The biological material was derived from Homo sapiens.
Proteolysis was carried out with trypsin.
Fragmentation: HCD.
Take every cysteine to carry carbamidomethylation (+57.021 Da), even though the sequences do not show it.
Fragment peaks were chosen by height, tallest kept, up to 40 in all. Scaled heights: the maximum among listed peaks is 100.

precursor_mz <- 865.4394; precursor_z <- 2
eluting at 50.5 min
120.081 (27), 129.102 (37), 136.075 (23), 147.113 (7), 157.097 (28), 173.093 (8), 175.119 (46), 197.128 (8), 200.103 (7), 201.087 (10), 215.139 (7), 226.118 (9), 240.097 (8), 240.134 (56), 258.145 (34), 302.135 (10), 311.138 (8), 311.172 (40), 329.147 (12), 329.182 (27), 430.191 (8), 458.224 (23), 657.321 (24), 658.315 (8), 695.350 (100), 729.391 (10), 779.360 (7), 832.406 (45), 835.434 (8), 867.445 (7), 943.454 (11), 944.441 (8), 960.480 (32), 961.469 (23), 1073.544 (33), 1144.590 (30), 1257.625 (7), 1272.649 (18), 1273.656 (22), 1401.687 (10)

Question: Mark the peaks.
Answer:
| m/z | ion |
|---|---|
| 175.119 | y1+ |
| 695.350 | y5+ |
| 832.406 | y6+ |
| 1073.544 | y8+ |
| 1144.590 | y9+ |
| 1272.649 | y10+ |
| 1401.687 | y11+ |
| 157.097 | b1+ |
| 258.145 | b2+ |
| 329.182 | b3+ |
| 458.224 | b4+ |
| 657.321 | b6+ |
| 240.134 | b2-H2O+ |
| 311.172 | b3-H2O+ |
| 129.102 | a1+ |
| 173.093 | internal TA |
| 200.103 | internal QA |
| 201.087 | internal AE |
| 302.135 | internal TAE |
| 329.147 | internal AEQ |
| 430.191 | internal TAEQ |
| 120.081 | F immonium |
| 1273.656 | y10+ isotope |

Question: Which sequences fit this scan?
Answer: [Carbamyl]-LTAEQALQHPFFER (confidence 99%)

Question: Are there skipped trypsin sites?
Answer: It has none.

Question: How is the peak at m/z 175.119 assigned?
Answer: m/z 175.119 = y1+; the last residue (R), charge 1+.

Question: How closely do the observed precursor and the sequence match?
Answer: The deviation from the calculated m/z of 865.4365 is +3.4 ppm.

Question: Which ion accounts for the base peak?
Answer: m/z 695.350 represents y5+, namely the last 5 residues (PFFER), charge 1+.